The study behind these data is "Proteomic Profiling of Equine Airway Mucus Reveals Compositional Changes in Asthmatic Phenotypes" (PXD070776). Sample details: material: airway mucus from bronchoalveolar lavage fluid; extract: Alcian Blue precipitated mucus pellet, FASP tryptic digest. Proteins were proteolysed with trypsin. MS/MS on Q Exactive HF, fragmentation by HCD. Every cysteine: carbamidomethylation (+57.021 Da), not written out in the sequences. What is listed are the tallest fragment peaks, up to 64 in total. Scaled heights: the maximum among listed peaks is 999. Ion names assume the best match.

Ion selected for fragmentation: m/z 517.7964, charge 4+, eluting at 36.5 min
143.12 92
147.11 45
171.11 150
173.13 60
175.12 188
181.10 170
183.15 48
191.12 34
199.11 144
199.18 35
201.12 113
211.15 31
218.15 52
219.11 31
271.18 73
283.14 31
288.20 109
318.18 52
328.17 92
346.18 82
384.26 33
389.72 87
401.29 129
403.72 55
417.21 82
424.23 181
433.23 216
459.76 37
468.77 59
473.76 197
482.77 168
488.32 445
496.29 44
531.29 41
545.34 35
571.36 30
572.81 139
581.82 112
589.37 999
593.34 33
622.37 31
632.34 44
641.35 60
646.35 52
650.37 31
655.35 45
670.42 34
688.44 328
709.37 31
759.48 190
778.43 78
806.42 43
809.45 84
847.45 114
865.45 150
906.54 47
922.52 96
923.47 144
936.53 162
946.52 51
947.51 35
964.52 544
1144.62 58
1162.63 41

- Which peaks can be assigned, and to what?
  143.12: internal-AV-28; 171.11: internal-AV; 173.13: internal-VT-28; 175.12: y1; 181.10: internal-PT-18; 183.15: a2; 191.12: internal-FA-28; 199.11: internal-PT; 201.12: internal-VT; 211.15: b2; 219.11: internal-FA; 271.18: y2-17; 283.14: internal-PGQ; 288.20: y2; 318.18: internal-FAV; 328.17: internal-PTF-18; 346.18: internal-PTF; 384.26: y3-17; 389.72: b7^2; 401.29: y3; 417.21: internal-PTFA; 424.23: b8-18^2; 433.23: b8^2; 473.76: b9-18^2; 482.77: b9^2; 488.32: y4; 496.29: b4; 531.29: b10^2; 571.36: y5-18; 572.81: b11-18^2; 581.82: b11^2; 589.37: y5; 593.34: b5; 622.37: a6; 646.35: b12-18^2; 650.37: b6; 655.35: b12^2; 670.42: y6-18; 688.44: y6; 759.48: y7; 778.43: b7; 847.45: b8-18; 865.45: b8; 906.54: y8; 936.53: a9; 964.52: b9; 1144.62: b11-18; 1162.63: b11

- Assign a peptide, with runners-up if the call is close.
  PLREPGQSVPTFAVTSLLR
Certainty: near certain, 99%